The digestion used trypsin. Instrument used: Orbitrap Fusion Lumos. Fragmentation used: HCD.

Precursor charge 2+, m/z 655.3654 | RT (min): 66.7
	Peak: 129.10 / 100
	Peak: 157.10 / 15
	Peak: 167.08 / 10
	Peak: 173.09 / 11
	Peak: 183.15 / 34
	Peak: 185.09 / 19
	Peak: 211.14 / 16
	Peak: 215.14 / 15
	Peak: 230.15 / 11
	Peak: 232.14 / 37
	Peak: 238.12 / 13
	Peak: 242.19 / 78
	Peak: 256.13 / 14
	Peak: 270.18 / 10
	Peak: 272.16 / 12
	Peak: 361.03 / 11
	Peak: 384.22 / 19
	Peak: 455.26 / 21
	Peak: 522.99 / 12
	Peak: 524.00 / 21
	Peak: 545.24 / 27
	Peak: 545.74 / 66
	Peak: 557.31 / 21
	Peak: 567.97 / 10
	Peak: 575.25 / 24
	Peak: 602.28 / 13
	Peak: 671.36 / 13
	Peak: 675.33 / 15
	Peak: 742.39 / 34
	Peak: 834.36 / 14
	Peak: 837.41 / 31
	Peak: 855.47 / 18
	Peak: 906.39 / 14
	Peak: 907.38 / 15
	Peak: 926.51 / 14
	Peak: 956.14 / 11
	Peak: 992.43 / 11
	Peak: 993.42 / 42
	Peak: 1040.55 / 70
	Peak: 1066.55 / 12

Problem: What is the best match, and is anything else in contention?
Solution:
1) (+57.02)-VINALANPIDGR [85%]

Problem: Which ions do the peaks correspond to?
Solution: 129.10 (a1), 242.19 (a2), 1040.55 (y10), 232.14 (y2), 742.39 (y7), 183.15 (internal-PI-28), 455.26 (b4), 557.31 (y5), 384.22 (b3), 855.47 (y8), 211.14 (internal-PI), 157.10 (b1), 926.51 (y9), 671.36 (y6), 270.18 (b2)

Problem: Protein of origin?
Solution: ATP synthase subunit alpha, chloroplastic (atpA, P56757), residues 108 to 119.

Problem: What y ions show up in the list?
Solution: y2, y5, y6, y7, y8, y9 and y10.

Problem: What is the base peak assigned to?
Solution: Peak at m/z 129.10, assigned a1: the first residue (V), charge 1+, minus CO.

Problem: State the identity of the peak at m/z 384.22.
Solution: Assignment for m/z 384.22: b3, i.e. the first 3 residues (VIN), charge 1+.